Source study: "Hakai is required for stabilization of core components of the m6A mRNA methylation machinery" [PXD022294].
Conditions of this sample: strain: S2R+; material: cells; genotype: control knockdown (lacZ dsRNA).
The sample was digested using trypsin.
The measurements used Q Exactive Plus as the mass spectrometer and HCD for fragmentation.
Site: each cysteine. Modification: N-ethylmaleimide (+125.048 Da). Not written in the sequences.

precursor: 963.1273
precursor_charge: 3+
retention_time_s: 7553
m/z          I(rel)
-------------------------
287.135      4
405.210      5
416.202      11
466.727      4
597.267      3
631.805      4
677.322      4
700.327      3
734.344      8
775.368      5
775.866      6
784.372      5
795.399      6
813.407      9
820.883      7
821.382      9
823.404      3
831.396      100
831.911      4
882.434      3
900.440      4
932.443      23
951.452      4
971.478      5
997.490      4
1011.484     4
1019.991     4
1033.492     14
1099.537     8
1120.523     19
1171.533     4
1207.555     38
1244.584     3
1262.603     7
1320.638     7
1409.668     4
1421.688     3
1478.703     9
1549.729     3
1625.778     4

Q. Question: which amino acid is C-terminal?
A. K = lysine.

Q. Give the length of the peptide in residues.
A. Residue count: 29.

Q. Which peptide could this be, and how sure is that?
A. EAKNEQLSAQYFGTLSSTTPGGSQGGSGK
Certainty: near certain

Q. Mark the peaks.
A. {"287.135": "internal SAQ", "405.210": "y5", "416.202": "y10(2+)", "466.727": "y11(2+)", "631.805": "b11(2+)", "677.322": "y8", "700.327": "b6", "734.344": "y9", "775.368": "b14-18(2+)", "775.866": "b14-17(2+)", "784.372": "b14(2+)", "795.399": "b7-18", "813.407": "b7", "831.396": "y10", "831.911": "b15-18(2+)", "882.434": "b8-18", "900.440": "b8", "932.443": "y11", "971.478": "b9", "1019.991": "b19-18(2+)", "1033.492": "y12", "1099.537": "b10", "1120.523": "y13", "1207.555": "y14", "1244.584": "b11-18", "1262.603": "b11", "1320.638": "y15", "1409.668": "b12", "1421.688": "y16", "1478.703": "y17", "1549.729": "b14-18", "1625.778": "y18"}